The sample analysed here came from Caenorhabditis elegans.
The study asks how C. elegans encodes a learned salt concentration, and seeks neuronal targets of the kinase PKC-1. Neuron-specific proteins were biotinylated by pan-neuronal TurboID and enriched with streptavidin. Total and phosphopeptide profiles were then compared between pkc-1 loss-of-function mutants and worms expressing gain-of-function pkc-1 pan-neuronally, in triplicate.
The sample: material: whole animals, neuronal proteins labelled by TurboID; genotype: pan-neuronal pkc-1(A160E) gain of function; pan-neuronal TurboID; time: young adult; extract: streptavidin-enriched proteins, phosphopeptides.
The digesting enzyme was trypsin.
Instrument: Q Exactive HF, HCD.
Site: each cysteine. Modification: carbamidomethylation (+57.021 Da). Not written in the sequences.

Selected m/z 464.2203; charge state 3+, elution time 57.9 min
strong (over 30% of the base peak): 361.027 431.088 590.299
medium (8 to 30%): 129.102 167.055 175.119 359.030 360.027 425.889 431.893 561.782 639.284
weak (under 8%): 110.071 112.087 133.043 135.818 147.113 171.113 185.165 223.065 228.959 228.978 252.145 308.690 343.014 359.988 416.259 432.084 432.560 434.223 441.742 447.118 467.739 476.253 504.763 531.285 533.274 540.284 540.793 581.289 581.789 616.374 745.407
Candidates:
  IGGGGS(+79.97)HEALKER - very high
Modified residues: phosphorylation on S6
Chemical formula: C54H92N19O22P
Share of listed intensity explained: 32%
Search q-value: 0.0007
Precursor neutral mass: 1389.639 Da
Order taken from the database: G3-S6, A9-E12
Interpreted peaks: y1 (175.119); y5 (616.374); y5^2 (308.690); y6 (745.407); y7^2 (441.742); y12^2 (639.284); b2 (171.113); y8-H3PO4^2 (476.253); y9-H3PO4^2 (504.763); y10-H3PO4^2 (533.274); y11-H3PO4^2 (561.782); y12-H3PO4^2 (590.299); imm(H) (110.071); imm(R-NH3) (112.087)